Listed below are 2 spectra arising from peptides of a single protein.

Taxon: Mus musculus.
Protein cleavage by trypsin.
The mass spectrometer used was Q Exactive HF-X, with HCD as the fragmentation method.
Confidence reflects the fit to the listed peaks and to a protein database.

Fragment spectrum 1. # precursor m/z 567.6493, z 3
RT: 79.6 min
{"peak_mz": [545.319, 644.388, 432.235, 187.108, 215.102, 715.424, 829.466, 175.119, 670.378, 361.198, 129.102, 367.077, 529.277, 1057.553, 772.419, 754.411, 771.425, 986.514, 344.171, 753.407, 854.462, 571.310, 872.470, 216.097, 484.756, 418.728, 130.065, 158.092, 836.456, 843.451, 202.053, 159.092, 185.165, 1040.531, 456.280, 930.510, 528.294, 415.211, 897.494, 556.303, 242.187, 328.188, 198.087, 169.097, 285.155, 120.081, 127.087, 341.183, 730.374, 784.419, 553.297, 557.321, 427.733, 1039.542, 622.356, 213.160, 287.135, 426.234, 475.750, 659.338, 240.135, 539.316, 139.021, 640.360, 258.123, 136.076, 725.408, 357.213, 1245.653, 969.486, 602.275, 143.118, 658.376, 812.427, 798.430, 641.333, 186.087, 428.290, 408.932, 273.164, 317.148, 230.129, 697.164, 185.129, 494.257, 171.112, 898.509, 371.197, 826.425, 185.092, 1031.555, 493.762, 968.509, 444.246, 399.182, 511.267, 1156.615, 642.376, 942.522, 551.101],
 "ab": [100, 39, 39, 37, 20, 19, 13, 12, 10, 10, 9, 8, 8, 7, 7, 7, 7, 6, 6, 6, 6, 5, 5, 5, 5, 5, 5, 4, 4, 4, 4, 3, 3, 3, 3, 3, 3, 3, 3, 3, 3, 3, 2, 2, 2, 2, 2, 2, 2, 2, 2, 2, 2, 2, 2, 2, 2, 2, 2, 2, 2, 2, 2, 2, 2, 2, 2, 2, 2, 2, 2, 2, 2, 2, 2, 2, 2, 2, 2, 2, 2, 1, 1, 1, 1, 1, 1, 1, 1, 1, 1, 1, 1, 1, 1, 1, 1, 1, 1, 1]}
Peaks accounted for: 175.12: y1+ +R, 361.20: y2+ +W, 432.24: y3+ +A, 545.32: y4+ +L, 273.16: y4++, 644.39: y5+ +V, 715.42: y6+ +A, 829.47: y7+ +N, 930.51: y8+ +T, 1031.56: y9+ +T, 1245.65: y11+ +DV, 215.10: b2+ +DV, 328.19: b3+ +L, 456.28: b4+ +K, 571.31: b5+ +D, 670.38: b6+ +V, 771.43: b7+ +T, 872.47: b8+ +T, 986.51: b9+ +N, 493.76: b9++, 1057.55: b10+ +A, 529.28: b10++, 1156.62: b11+ +V, 158.09: y1-NH3+, 344.17: y2-NH3+, 415.21: y3-NH3+, 528.29: y4-NH3+, 553.30: b5-H2O+, 753.41: b7-H2O+, 854.46: b8-H2O+, 427.73: b8-H2O++, 968.51: b9-H2O+, 969.49: b9-NH3+, 484.76: b9-H2O++, 1039.54: b10-H2O+, 1040.53: b10-NH3+, 187.11: a2+, 428.29: a4+, 143.12: AV-CO internal, 171.11: AV internal, 185.13: LA internal, 185.17: VL-CO internal, 186.09: NA internal, 198.09: TN-H2O internal, 213.16: VL internal, 216.10: TN internal, 230.13: AW-CO internal, 242.19: LK internal, 258.12: AW internal, 285.16: NAV internal, 287.14: TNA internal, 317.15: TTN internal, 357.21: LKD internal, 444.25: KDVT internal, 159.09: W immonium
Assignment: DVLKDVTTNAVLAWR, probability 99%

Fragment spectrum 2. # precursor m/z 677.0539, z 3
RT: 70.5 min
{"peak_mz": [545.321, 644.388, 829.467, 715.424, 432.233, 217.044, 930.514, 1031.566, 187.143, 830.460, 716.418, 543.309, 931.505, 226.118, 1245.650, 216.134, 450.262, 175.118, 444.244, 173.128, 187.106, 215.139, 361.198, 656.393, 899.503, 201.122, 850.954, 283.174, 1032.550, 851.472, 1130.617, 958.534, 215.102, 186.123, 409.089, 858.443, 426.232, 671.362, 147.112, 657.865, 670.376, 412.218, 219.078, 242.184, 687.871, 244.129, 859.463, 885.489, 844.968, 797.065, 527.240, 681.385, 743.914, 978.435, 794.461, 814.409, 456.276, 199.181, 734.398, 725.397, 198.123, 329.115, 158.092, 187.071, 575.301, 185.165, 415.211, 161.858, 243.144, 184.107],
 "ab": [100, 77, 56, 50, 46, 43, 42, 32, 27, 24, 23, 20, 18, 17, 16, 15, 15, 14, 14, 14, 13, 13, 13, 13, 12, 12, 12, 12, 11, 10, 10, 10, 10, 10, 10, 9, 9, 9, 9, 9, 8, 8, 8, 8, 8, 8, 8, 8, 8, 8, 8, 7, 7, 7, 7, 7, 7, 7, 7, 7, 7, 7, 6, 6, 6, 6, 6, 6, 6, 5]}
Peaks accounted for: 175.12: y1+ +R, 361.20: y2+ +W, 432.23: y3+ +A, 545.32: y4+ +L, 644.39: y5+ +V, 715.42: y6+ +A, 829.47: y7+ +N, 930.51: y8+ +T, 1031.57: y9+ +T, 1130.62: y10+ +V, 1245.65: y11+ +D, 743.91: y13++ +LK, 850.95: y15++ +DV, 958.53: y17++ +SK, 201.12: b2+ +LS, 444.24: b4+ +KD, 543.31: b5+ +V, 656.39: b6+ +L, 899.50: b8+ +KD, 450.26: b8++, 657.87: b12++, 158.09: y1-NH3+, 415.21: y3-NH3+, 426.23: b4-H2O+, 734.40: b14-NH3++, 173.13: a2+, 187.11: DV-CO internal, 198.12: SK-H2O internal, 215.10: DV internal, 216.13: SK internal, 242.18: LK internal, 244.13: KD internal
Assignment: LSKDVLKDVTTNAVLAWR, probability 99%

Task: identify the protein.
BC005685 protein (BC005685, Q99J11).

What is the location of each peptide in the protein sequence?
LSKDVLKDVTTNAVLAWR (199-216), DVLKDVTTNAVLAWR (202-216).

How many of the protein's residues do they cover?
Covered residues: 18/404 (4%).